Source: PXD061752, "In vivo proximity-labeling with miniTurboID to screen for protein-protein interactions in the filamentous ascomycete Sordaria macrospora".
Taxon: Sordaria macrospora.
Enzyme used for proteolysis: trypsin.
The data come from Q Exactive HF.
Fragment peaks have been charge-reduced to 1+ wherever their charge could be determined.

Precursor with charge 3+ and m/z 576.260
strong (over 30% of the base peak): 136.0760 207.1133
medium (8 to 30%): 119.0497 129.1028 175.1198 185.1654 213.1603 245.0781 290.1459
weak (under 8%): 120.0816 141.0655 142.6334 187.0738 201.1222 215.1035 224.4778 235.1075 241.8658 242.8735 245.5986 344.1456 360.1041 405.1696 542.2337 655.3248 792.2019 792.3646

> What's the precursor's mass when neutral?
In daltons, 1725.758, from (m/z − 1.00728) × 3.

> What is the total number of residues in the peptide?
Peptide length = 14 residues.

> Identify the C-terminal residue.
R (arginine).

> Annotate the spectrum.
ion	m/z
immonium Y	136.0760
a2	207.1133
y2	290.1459
y1	175.1198
int. DE	245.0781
b2	235.1075
int. DID	344.1456
y5	655.3248
int. DED	360.1041
y4	542.2337
y6	792.3646
y3	405.1696

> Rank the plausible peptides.
YADEDIDIHIHDDR (confident)

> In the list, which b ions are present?
b2.

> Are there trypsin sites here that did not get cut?
The peptide contains none.

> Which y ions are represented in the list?
y1, y2, y3, y4, y5 and y6.

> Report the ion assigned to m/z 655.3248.
m/z 655.3248 = y5; the last 5 residues (IHDDR), charge 1+.